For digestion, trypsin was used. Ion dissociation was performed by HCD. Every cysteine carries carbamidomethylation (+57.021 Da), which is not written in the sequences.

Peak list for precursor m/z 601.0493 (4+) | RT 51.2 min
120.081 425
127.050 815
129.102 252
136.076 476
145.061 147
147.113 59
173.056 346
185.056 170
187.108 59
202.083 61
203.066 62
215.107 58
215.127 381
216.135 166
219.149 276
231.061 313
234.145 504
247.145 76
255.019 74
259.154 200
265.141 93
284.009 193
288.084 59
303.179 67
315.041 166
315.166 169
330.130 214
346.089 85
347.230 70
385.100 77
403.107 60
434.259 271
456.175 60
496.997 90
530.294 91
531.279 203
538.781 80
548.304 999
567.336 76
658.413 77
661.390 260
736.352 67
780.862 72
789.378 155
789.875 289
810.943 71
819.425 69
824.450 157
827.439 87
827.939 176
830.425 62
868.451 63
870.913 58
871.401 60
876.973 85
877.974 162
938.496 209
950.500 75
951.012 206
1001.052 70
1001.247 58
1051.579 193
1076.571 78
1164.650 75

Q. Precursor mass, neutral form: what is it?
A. Applying (m/z − 1.00728) × 4 yields 2400.168 Da.

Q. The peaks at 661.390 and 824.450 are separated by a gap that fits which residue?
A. The spacing comes out at 163.060. That corresponds to tyrosine (Y), residue mass 163.063.

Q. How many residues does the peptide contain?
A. Peptide length = 21 residues.

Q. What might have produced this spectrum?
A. GDDDVFVNTHHILNYLNSLSK
How sure: very high, 99%

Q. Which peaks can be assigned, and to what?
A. {"120.081": "imm. F", "129.102": "y_1-H2O", "136.076": "imm. Y", "145.061": "a_2", "147.113": "y_1", "173.056": "b_2", "202.083": "internal NS", "203.066": "internal DD-CO", "216.135": "y_2-H2O", "219.149": "internal VF-CO", "231.061": "internal DD", "234.145": "y_2", "247.145": "internal VF", "288.084": "b_3", "315.166": "internal VNT", "330.130": "internal DDV", "346.089": "internal DDD", "347.230": "y_3", "385.100": "b_4-H2O", "403.107": "b_4", "434.259": "y_4", "530.294": "y_5-H2O", "531.279": "y_5-NH3", "548.304": "y_5", "661.390": "y_6", "780.862": "b_14-NH3^2+", "789.378": "b_14^2+", "789.875": "b_14^2+ iso1", "824.450": "y_7", "827.439": "y_14^2+", "868.451": "y_15-NH3^2+", "870.913": "b_15^2+", "876.973": "y_15^2+", "938.496": "y_8", "950.500": "y_16^2+", "1051.579": "y_9", "1164.650": "y_10"}

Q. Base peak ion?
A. That's y_5 at m/z 548.304, in other words the last 5 residues (NSLSK), charge 1+.

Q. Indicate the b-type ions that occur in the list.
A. b2, b3, b4, b14 and b15.